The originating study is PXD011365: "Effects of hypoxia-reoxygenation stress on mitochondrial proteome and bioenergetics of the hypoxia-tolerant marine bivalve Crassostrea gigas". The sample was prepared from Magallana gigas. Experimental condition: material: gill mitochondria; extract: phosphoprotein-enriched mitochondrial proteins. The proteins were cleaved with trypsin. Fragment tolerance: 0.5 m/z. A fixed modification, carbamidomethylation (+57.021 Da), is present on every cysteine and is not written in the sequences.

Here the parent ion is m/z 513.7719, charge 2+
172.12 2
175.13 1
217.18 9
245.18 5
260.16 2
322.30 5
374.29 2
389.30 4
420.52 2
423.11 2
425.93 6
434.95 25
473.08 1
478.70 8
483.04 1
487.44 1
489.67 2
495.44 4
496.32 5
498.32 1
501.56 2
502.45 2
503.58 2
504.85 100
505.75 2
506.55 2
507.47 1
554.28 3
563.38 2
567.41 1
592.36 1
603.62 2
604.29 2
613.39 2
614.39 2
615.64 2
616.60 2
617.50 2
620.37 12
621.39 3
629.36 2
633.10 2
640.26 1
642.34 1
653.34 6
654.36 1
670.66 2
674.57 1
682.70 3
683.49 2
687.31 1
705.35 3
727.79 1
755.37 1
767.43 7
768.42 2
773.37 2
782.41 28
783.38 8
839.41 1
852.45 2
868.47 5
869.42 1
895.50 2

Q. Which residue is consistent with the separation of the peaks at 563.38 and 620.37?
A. The step is 56.99; glycine (G) has residue mass 57.02 and matches it.

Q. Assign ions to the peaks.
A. 260.16 (b3), 322.30 (y2), 389.30 (b4-H2O), 434.95 (y7^2), 504.85 (parent-H2O^2), 563.38 (y4), 620.37 (y5), 621.39 (y5 M+1), 705.35 (b7), 767.43 (y6), 768.42 (y6 M+1), 868.47 (y7), 869.42 (y7 M+1)

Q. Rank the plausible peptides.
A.
1. SATFGQLFR [almost certain]

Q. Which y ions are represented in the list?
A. y2, y4, y5, y6 and y7.

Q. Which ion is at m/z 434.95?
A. The ion y7^2 accounts for m/z 434.95: the last 7 residues (TFGQLFR), charge 2+.

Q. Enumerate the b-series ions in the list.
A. b3 and b7.

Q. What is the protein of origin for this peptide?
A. Multidrug resistance protein 1 (CGI_10017999, K1QDF1), residues 34 to 42; it is shared, with other genes numbering 2.